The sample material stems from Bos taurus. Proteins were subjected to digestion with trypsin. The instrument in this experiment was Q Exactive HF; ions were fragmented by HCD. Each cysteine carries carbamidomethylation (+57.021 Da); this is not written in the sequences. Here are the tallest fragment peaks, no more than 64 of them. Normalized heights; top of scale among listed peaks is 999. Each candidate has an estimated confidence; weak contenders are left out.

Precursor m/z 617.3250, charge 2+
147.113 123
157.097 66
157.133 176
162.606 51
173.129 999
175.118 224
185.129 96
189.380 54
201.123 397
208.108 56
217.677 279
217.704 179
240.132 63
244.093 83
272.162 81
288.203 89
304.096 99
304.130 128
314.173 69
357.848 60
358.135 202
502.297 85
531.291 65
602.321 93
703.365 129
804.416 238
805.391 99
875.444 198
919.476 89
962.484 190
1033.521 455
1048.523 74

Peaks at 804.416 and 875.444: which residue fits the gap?
Delta = 71.028; match: alanine (A) (residue mass 71.037).

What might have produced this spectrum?
TVASATTANEIR 99%

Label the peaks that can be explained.
175.118 → y1
288.203 → y2
531.291 → y4
602.321 → y5
804.416 → y7
875.444 → y8
962.484 → y9
1033.521 → y10
201.123 → b2
272.162 → b3
703.365 → b8
173.129 → a2
244.093 → NE internal

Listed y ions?
y1, y2, y4, y5, y7, y8, y9 and y10.

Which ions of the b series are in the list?
b2, b3 and b8.

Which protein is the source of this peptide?
RALBP1 associated Eps domain containing 1 (REPS1, F6Q4T4), residues 258 to 269.